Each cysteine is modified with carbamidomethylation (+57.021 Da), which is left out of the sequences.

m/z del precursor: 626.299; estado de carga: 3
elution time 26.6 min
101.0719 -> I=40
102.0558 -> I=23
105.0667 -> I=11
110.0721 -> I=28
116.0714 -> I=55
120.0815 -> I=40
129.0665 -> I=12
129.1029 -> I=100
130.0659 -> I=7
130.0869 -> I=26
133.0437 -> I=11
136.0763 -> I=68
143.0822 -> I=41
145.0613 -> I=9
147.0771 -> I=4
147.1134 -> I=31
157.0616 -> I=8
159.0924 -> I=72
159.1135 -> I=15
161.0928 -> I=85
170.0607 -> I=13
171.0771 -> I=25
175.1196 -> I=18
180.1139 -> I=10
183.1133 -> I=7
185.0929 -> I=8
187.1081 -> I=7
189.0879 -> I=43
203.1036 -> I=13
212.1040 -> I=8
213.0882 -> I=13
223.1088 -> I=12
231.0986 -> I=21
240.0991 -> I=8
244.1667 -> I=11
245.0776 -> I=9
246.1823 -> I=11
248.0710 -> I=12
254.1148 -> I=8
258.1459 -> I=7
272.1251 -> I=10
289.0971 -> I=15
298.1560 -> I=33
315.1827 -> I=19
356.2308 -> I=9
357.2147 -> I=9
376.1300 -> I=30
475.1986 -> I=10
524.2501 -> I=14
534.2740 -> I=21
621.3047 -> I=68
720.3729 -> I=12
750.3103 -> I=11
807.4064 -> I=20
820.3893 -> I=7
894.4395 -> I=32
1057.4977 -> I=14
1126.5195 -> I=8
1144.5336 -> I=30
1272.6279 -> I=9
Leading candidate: TSTEWKSYSSVSCQVK (99%)
Modified residues: only the fixed ones | Molecular formula: C80H125N21O29S | Theoretical neutral mass: 1875.8673 Da | Bonds covered: 11 of 15 | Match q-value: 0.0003 | Precursor neutral mass: 1875.875 Da
Peak assignments: {"imm Q": 101.0719, "imm E": 102.0558, "y1-H2O": 129.1029, "y1-NH3": 130.0869, "imm C(cam)": 133.0437, "imm Y": 136.0763, "y1": 147.1134, "imm W": 159.0924, "int(SV-CO)": 159.1135, "a2": 161.0928, "b2-H2O": 171.0771, "int(SV)": 187.1081, "b2": 189.0879, "int(TE-CO)": 203.1036, "int(TE-H2O)": 213.0882, "int(TE)": 231.0986, "y2": 246.1823, "int(SC)": 248.0710, "b3-H2O": 272.1251, "int(CQ)": 289.0971, "int(WK)": 315.1827, "y3-H2O": 356.2308, "y3-NH3": 357.2147, "int(SCQ)": 376.1300, "int(VSCQ)": 475.1986, "y4": 534.2740, "y5": 621.3047, "y6": 720.3729, "y7": 807.4064, "b7": 820.3893, "y8": 894.4395, "y9": 1057.4977, "y10-H2O": 1126.5195, "y10": 1144.5336, "y11": 1272.6279}

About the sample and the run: The sample under study is from Equus caballus. Conditions of this sample: material: synovial fluid; extract: native (no depletion). For digestion, trypsin was used. Acquisition instrument: Q Exactive.